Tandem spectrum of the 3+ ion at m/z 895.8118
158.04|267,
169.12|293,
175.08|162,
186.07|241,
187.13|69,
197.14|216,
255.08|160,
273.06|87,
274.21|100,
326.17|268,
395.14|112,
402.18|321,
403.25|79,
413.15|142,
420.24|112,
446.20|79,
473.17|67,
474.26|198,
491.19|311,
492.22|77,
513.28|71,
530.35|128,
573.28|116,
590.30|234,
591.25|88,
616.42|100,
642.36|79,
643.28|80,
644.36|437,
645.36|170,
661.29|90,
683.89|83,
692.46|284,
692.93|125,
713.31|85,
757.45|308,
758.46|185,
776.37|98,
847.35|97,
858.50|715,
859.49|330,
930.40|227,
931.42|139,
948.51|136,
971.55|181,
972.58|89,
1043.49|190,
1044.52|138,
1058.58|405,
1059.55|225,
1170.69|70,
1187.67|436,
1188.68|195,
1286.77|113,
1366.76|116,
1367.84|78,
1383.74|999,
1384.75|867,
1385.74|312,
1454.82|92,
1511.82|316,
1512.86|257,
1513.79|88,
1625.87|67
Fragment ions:
y1	175.08
y2	274.21
y3	402.18
y4	530.35
y5	644.36
y6	757.45
y7	858.50
y8	971.55
y9	1058.58
y10	1187.67
y11	1286.77
y12	1383.74
y12^2+	692.46
y13	1454.82
y14	1511.82
b2	186.07
b3	273.06
b4	420.24
b5	491.19
b6	590.30
b7	661.29
b8	776.37
b9	847.35
b10	948.51
b13^2+	616.42
y4-17	513.28
y10-17	1170.69
y12-17	1366.76
b3-18	255.08
b5-18	473.17
b6-17	573.28
b7-18	643.28
b10-18	930.40
b11-18	1043.49
a2 or y1-17	158.04
y3 isotope	403.25
b5 isotope	492.22
b6 isotope	591.25
y5 isotope	645.36
y6 isotope	758.46
y7 isotope	859.49
b10-18 isotope	931.42
y8 isotope	972.58
b11-18 isotope	1044.52
y9 isotope	1059.55
y10 isotope	1188.68
y12-17 isotope	1367.84
y12 isotope	1384.75
y14 isotope	1512.86
Peptide call: [Carbamidomethyl]-GASFAVADATLLGAPVESLTLNQQVR - about even, 55%; something unlisted - about even, 45%

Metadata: The sample derives from Arabidopsis thaliana. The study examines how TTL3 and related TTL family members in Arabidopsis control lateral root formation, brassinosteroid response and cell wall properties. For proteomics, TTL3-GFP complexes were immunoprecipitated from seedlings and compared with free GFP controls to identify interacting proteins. Sample conditions: material: seedlings (2-week-old); extract: anti-GFP immunoprecipitate. enzyme=trypsin. The experiment used Orbitrap Fusion as its mass spectrometer. Fragment m/z values are accurate only to about 0.5.